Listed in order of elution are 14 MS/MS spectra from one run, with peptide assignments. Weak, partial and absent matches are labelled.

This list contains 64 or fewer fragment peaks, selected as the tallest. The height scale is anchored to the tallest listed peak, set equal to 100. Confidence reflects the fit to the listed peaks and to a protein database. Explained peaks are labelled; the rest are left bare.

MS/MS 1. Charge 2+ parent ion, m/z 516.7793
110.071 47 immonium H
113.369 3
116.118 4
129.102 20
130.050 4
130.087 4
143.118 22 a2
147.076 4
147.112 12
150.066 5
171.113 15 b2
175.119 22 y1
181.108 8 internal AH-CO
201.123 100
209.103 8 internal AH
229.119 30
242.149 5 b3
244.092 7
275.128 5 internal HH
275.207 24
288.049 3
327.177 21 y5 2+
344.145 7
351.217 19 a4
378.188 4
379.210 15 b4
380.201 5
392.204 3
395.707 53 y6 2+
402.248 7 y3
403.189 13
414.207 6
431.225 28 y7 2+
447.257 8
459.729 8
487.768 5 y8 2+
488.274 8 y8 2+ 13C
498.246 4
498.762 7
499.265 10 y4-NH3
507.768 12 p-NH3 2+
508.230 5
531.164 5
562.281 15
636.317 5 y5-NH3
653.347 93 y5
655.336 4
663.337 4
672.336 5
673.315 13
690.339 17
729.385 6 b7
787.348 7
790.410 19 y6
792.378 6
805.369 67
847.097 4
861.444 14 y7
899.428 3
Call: GLAHHNVQR as its M+1 isotope
Reliability: 99%
Explained intensity: 50%; Cleavages seen: 7 of 8

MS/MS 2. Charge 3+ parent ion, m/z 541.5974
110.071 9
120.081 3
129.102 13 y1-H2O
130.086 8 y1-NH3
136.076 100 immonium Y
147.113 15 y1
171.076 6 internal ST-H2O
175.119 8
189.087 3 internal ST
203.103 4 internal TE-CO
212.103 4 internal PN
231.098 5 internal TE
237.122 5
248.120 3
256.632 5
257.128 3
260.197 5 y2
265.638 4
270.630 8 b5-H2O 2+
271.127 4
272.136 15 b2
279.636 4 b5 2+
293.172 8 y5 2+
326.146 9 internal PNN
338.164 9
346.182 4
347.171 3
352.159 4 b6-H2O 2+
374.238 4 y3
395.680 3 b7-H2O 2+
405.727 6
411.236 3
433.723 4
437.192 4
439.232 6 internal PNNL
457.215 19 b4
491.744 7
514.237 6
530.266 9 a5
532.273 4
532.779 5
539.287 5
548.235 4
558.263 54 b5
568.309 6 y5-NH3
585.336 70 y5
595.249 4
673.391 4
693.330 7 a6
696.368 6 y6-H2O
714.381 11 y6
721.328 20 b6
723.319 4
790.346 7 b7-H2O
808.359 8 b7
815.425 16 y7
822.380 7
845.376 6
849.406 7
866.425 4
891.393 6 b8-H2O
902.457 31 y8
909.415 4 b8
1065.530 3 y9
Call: RN(deam)GQTYSTEPNNLK
Reliability: 99%
Error: +0.5 ppm; Explained intensity: 78%; Cleavages seen: 10 of 13

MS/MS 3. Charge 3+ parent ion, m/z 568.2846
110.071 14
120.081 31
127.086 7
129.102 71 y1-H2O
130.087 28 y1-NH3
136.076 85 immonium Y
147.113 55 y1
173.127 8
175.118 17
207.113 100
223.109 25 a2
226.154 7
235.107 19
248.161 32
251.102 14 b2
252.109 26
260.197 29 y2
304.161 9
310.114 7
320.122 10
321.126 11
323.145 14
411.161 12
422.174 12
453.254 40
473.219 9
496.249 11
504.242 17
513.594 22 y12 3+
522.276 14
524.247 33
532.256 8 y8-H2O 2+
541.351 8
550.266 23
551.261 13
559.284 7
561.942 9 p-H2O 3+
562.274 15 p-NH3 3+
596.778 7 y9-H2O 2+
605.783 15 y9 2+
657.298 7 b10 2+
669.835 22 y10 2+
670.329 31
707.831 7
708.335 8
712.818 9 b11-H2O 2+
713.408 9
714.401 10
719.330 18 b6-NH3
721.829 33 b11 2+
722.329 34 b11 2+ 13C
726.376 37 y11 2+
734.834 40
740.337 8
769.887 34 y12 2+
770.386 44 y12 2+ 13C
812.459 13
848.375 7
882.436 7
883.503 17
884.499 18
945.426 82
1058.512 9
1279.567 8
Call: YSLKEDRYEEEIK as its M+1 isotope
Reliability: 99%
Explained intensity: 44%; Cleavages seen: 7 of 12

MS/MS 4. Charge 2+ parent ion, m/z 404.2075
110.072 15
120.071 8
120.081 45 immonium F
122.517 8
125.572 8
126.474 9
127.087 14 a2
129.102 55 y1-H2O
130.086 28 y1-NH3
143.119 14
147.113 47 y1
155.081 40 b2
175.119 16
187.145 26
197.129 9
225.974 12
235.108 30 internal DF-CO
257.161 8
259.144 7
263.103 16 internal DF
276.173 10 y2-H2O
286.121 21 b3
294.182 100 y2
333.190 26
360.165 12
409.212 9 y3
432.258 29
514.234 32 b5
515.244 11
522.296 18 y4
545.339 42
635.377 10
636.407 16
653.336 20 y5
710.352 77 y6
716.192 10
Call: PGMLDFK
Reliability: 99%
Error: +1.0 ppm; Explained intensity: 66%; Cleavages seen: 6 of 6

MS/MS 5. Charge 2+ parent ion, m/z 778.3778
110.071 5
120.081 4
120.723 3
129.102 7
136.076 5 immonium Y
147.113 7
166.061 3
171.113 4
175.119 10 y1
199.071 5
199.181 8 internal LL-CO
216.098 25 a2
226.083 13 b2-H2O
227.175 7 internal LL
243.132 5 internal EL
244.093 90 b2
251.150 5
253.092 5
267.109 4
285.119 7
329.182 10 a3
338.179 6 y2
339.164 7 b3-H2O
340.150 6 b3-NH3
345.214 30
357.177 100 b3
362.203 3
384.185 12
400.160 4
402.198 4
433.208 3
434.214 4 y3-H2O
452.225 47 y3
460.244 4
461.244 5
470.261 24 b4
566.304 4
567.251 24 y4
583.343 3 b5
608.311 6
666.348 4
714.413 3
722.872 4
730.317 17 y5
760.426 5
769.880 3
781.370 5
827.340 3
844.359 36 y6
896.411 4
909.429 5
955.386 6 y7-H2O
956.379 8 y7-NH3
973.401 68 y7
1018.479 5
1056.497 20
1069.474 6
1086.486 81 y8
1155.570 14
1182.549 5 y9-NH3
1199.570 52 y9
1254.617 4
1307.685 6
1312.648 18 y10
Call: NELLLENYN(deam)NYR
Reliability: 99%
Error: +6.2 ppm; Explained intensity: 75%; Cleavages seen: 10 of 11

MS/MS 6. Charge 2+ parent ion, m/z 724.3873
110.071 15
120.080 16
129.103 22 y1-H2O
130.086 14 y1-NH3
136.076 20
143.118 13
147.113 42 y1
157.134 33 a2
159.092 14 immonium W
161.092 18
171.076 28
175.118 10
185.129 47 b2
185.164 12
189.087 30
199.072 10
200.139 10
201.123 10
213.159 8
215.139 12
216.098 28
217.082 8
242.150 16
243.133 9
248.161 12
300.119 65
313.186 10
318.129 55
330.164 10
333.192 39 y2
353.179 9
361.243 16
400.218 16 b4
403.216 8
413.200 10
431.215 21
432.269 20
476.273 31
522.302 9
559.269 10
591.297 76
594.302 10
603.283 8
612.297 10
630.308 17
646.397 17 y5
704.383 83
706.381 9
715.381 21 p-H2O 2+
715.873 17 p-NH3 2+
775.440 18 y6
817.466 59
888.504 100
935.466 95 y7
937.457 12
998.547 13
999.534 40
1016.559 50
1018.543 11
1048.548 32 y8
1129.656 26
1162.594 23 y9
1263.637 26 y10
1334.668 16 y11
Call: IATNIC(cam)ETIVWK
Reliability: 99%
Error: +4.1 ppm; Explained intensity: 31%; Cleavages seen: 9 of 11; Termini: one end was not made by the enzyme

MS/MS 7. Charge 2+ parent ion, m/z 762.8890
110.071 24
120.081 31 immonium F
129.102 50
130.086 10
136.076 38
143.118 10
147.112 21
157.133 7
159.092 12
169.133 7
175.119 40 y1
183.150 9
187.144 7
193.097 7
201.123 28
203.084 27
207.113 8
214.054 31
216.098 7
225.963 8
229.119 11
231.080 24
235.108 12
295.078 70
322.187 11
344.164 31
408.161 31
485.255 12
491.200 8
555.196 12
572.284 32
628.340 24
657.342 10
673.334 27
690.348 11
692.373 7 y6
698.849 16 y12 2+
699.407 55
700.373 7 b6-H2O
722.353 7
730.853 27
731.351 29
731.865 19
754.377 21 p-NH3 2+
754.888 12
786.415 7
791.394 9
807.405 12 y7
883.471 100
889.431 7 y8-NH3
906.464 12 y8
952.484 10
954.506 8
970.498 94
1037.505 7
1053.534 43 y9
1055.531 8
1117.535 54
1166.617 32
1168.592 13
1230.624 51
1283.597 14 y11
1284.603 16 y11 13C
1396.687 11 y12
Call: KLN(deam)DFVDDAAFIR
Reliability: 90%
Error: +0.9 ppm; Explained intensity: 17%; Cleavages seen: 7 of 12

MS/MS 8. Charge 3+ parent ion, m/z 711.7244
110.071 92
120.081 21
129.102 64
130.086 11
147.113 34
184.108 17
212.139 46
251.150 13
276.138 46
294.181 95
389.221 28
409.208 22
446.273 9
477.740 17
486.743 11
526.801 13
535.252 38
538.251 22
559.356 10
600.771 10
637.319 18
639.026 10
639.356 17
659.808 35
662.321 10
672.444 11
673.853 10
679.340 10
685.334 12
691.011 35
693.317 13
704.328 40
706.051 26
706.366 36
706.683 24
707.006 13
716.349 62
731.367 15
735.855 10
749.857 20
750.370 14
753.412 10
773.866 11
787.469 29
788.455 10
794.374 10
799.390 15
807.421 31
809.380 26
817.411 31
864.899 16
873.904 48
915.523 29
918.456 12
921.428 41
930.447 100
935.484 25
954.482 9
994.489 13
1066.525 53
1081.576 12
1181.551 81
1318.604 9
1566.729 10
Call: no peptide assigned

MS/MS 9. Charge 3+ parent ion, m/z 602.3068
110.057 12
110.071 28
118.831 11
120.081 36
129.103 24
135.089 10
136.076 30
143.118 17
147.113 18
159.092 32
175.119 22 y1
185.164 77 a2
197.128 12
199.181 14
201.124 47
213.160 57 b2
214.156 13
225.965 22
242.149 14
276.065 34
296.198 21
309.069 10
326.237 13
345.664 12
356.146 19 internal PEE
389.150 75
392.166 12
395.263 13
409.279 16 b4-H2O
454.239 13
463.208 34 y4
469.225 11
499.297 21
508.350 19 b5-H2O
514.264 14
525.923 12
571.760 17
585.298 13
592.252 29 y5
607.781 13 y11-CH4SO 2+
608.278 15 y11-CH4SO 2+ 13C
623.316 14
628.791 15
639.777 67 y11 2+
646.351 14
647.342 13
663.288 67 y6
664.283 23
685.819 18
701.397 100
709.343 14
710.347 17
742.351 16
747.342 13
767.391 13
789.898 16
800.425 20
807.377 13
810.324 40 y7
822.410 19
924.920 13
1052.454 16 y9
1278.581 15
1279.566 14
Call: IVLTVPEELM(ox)AEAC(cam)GR as its M+1 isotope
Reliability: 99%
Explained intensity: 33%; Cleavages seen: 8 of 15

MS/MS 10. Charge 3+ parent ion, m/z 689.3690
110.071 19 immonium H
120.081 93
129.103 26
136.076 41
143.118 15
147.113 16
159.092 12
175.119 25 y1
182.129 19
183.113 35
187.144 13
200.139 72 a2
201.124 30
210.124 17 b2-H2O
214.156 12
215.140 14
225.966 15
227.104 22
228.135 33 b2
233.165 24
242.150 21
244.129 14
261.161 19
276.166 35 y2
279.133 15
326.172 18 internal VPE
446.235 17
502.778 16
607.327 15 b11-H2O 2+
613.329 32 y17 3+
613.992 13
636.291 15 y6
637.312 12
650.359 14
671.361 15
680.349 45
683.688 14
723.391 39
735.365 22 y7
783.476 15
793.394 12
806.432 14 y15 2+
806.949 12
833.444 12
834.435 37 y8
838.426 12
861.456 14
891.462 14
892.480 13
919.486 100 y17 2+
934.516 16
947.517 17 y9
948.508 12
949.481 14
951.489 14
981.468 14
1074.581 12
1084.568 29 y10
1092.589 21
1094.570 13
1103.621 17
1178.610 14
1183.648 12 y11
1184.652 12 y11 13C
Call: QVPEVETVVHLVVASSDTR as its M+1 isotope
Reliability: 99%
Explained intensity: 37%; Cleavages seen: 10 of 18

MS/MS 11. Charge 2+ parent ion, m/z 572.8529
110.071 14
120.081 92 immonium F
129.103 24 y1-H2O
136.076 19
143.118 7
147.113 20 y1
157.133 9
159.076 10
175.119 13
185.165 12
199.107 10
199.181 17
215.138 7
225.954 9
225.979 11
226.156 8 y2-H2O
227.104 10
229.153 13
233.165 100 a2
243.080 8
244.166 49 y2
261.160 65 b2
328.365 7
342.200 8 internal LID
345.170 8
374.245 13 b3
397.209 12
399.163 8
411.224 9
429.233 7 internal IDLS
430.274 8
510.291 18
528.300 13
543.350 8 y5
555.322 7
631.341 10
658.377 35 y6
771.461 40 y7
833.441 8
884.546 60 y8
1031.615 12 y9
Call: LFLIDLSVPK
Reliability: 99%
Error: +0.8 ppm; Explained intensity: 66%; Cleavages seen: 7 of 9; Termini: one end was not made by the enzyme

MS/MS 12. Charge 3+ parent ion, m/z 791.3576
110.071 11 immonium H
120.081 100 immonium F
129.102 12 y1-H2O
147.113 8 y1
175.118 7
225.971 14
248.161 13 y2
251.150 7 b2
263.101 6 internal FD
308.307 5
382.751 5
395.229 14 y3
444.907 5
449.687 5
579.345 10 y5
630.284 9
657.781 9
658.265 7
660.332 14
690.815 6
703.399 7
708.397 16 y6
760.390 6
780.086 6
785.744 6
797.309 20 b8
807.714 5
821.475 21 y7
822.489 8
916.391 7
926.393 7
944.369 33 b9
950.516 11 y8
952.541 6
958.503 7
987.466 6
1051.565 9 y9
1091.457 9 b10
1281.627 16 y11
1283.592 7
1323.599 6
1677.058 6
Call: IHDSN(deam)GDGFFDDTELEALFTK
Reliability: 90%
Error: +0.7 ppm; Explained intensity: 64%; Cleavages seen: 12 of 20

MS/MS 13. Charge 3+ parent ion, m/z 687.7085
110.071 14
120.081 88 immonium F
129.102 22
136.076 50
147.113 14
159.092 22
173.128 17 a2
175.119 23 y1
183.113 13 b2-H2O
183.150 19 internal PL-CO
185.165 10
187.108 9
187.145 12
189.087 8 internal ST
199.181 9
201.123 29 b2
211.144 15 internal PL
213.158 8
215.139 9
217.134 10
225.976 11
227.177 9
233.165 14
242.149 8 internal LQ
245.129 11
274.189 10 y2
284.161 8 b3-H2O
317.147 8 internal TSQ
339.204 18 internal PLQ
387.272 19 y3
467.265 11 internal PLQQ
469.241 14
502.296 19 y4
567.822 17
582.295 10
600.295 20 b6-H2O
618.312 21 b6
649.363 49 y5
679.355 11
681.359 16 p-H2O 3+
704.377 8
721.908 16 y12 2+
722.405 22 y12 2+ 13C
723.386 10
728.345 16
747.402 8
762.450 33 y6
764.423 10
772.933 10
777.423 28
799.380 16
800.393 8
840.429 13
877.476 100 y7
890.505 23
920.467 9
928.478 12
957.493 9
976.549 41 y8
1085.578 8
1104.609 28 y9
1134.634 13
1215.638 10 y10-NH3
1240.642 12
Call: LSTSQTPLQQVDLFDLVR as its M+1 isotope
Reliability: 98%
Explained intensity: 57%; Cleavages seen: 11 of 17

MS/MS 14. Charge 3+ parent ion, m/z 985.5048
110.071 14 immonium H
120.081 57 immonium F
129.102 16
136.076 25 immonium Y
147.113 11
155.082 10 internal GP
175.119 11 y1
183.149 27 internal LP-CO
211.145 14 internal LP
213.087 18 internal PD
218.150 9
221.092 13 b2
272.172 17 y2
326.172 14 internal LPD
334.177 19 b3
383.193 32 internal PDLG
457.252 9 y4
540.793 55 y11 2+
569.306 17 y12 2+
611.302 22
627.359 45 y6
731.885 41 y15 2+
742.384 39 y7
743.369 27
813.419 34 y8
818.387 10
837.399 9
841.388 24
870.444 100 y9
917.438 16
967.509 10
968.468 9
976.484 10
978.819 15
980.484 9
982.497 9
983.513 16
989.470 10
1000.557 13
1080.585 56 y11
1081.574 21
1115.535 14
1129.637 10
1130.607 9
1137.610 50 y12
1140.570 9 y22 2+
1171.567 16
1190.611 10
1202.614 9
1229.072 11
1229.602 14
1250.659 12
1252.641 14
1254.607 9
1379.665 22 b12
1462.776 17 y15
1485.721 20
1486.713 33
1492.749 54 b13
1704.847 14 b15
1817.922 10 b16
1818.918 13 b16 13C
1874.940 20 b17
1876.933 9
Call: GYILEVYGAHFELPDLGPIGAN(deam)GLANPR
Reliability: 99%
Error: -1.6 ppm; Explained intensity: 66%; Cleavages seen: 15 of 27

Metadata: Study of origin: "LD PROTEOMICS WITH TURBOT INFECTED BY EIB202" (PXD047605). This one is from Scophthalmus maximus. Protein digestion was performed with trypsin. Acquisition: HCD on Q Exactive HF.